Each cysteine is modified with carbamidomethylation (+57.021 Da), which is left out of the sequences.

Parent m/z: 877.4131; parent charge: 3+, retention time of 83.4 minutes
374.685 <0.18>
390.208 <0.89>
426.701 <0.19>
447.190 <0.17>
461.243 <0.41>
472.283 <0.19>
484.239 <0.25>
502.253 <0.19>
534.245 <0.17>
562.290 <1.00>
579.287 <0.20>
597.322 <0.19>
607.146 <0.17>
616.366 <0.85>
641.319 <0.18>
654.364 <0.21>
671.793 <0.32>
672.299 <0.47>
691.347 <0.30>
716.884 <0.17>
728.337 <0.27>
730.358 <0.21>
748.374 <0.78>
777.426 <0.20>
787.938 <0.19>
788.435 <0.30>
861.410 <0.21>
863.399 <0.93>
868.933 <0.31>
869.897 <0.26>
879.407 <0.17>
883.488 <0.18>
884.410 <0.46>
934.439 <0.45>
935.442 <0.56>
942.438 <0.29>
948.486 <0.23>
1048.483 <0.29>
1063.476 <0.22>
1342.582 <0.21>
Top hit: ALSETLDMNSLLNM[+15.9949]FADWTASQR
Probability: 0.99
PTMs: oxidation on M14
Formula: C112H176N30O39S2
Calculated monoisotopic mass: 2629.2152 Da
Error: +0.8 ppm
Precursor neutral mass: 2629.217 Da
Order taken from the database: A1-T5, L6-D7, N9-L11, N13-F15, S21-R23
Ions assigned:
374.685 <0.18> y6++
390.208 <0.89> y3
426.701 <0.19> unknown
447.190 <0.17> unknown
461.243 <0.41> y4
472.283 <0.19> unknown
484.239 <0.25> b5-H2O
502.253 <0.19> b5
534.245 <0.17> unknown
562.290 <1.00> y5
579.287 <0.20> unknown
597.322 <0.19> b6-H2O
607.146 <0.17> unknown
616.366 <0.85> unknown
641.319 <0.18> unknown
654.364 <0.21> unknown
671.793 <0.32> y11++
672.299 <0.47> y11++ M+1
691.347 <0.30> unknown
716.884 <0.17> unknown
728.337 <0.27> y12++
730.358 <0.21> b7
748.374 <0.78> y6
777.426 <0.20> unknown
787.938 <0.19> unknown
788.435 <0.30> unknown
861.410 <0.21> b8
863.399 <0.93> y7
868.933 <0.31> unknown
869.897 <0.26> unknown
879.407 <0.17> unknown
883.488 <0.18> unknown
884.410 <0.46> unknown
934.439 <0.45> y8
935.442 <0.56> unknown
942.438 <0.29> y16-NH3++
948.486 <0.23> unknown
1048.483 <0.29> unknown
1063.476 <0.22> y9-H2O
1342.582 <0.21> y11

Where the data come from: Taxon: Arabidopsis thaliana. Sample conditions: extract: IgG bead affinity purification, in-gel tryptic digest. Protease for the digest: trypsin. Instrument of acquisition: maXis.